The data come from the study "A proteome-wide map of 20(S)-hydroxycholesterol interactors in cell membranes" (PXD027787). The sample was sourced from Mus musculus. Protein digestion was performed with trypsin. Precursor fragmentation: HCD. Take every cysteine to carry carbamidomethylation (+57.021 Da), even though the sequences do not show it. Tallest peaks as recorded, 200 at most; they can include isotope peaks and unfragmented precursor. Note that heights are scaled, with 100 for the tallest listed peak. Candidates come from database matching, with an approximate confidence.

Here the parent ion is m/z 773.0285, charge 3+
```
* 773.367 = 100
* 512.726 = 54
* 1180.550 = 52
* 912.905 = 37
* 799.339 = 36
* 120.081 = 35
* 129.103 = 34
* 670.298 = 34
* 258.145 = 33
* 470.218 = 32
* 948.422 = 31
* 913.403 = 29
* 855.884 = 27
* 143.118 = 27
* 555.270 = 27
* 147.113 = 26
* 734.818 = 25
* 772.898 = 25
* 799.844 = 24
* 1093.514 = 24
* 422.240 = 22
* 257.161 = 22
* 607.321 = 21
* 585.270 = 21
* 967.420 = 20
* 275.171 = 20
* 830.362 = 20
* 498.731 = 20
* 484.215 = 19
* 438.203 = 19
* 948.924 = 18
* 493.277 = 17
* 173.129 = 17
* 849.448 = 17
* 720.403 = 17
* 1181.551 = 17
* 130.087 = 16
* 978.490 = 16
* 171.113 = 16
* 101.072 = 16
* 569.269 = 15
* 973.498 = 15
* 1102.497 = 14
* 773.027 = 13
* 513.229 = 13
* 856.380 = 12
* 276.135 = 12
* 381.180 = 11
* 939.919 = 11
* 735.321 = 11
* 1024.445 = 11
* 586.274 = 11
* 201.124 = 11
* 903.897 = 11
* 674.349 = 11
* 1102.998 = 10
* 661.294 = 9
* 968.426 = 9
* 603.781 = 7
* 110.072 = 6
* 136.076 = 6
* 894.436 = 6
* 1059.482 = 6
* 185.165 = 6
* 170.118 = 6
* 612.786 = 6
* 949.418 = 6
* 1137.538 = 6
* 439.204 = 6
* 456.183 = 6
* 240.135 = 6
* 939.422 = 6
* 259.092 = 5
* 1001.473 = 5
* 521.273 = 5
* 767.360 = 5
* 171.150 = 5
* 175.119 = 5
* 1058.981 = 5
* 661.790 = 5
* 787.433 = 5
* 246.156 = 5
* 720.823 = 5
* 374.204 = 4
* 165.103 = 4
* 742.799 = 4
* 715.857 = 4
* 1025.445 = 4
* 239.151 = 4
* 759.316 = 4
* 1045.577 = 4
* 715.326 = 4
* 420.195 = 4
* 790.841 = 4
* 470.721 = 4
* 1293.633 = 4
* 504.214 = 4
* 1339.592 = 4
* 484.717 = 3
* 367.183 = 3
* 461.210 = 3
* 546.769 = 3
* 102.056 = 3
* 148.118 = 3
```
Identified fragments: 147.113 = y1 +K, 275.171 = y2 +Q, 422.240 = y3 +F, 493.277 = y4 +A, 607.321 = y5 +N, 720.403 = y6 +L, 849.448 = y7 +E, 978.490 = y8 +E, 1093.514 = y9 +D, 1180.550 = y10 +S, 1293.633 = y11 +L, 1001.473 = y17^2+, 1058.981 = y18^2+ +D, 1102.497 = y19^2+ +S, 201.124 = b2 +LS, 830.362 = b7, 967.420 = b8 +H, 484.215 = b8^2+, 1024.445 = b9 +G, 512.726 = b9^2+, 1137.538 = b10 +L, 569.269 = b10^2+, 612.786 = b11^2+ +S, 1339.592 = b12 +D, 670.298 = b12^2+, 734.818 = b13^2+ +E, 799.339 = b14^2+ +E, 855.884 = b15^2+ +L, 912.905 = b16^2+ +N, 948.422 = b17^2+ +A, 129.103 = y1-H2O, 130.087 = y1-NH3, 257.161 = y2-H2O, 258.145 = y2-NH3, 504.214 = b9-NH3^2+, 603.781 = b11-H2O^2+, 661.294 = b12-H2O^2+, 903.897 = b16-H2O^2+, 939.422 = b17-H2O^2+, 173.129 = a2, 767.360 = prec-NH3^3+, 773.027 = prec^3+, 143.118 = internal GL-CO, 171.113 = internal GL, 259.092 = internal EE, 276.135 = internal FQ, 101.072 = imm. Q, 102.056 = imm. E, 110.072 = imm. H, 120.081 = imm. F, 148.118 = y1 M+1, 484.717 = b8^2+ M+1, 513.229 = b9^2+ M+1, 661.790 = b12-H2O^2+ M+1, 735.321 = b13^2+ M+1, 799.844 = b14^2+ M+1, 856.380 = b15^2+ M+1, 913.403 = b16^2+ M+1, 939.919 = b17-H2O^2+ M+1, 948.924 = b17^2+ M+1, 949.418 = b17^2+ M+2, 968.426 = b8 M+1, 1025.445 = b9 M+1, 1059.482 = y18^2+ M+1, 1102.998 = y19^2+ M+1, 1181.551 = y10 M+1
Leading candidate: LSDQDRDHGLSDEELNAFQK (very high)
Modifications: none
Monoisotopic mass: 2316.0618 Da
From protein: Mitochondrial Rho GTPase 2 (Rhot2, Q8JZN7)
Location: 195-214
Observed mass: 2316.064 Da
Order not shown by the fragments: Q4-D7